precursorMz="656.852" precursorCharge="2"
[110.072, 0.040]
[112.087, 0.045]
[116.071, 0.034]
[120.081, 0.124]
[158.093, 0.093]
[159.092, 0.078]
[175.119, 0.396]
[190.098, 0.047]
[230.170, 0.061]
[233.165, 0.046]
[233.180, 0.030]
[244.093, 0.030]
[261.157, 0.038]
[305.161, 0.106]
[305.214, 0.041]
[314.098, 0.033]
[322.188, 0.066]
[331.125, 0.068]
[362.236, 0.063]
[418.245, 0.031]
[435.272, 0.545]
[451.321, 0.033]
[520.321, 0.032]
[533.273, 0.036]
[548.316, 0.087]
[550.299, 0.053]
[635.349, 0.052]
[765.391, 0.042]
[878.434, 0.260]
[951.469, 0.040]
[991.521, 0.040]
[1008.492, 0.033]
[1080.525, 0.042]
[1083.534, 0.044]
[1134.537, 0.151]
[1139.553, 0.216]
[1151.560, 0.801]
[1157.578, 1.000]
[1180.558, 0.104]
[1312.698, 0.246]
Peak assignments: {"y1": 175.12, "y2": 322.19, "y3": 435.27, "y4": 550.30, "y6": 765.39, "y7": 951.47, "b1": 362.24, "b2": 548.32, "b3": 635.35, "b5": 878.43, "b6": 991.52, "y1-NH3": 158.09, "y2-NH3": 305.16, "y3-NH3": 418.25, "y4-NH3": 533.27, "a2": 520.32, "precursor": 1312.70, "int(QD)": 244.09, "int(SQD)": 331.13, "R-NH3 immonium": 112.09, "F immonium": 120.08, "W immonium": 159.09, "intact tag": 305.21}
Suggested sequence: [+304.2071]-GWSQDLFR (99%)
Formula: C54[13C]7H90N14[15N]2O16 | Calculated mass: 1311.6896 Da | Source protein: NADH dehydrogenase [ubiquinone] 1 alpha subcomplex assembly factor 2 (NDUFAF2, Q8N183) | Residues: 2-9 | Taxon: Homo sapiens | Observed mass: 1311.689 Da | Residues whose order the peaks leave open: none

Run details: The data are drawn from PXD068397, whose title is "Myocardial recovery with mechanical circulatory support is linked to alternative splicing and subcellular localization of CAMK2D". Sampled organism(s): Homo sapiens. The protease used was trypsin. These spectra were measured on Q Exactive HF-X. Where isotope peaks gave a fragment's charge, it was converted to its singly charged m/z.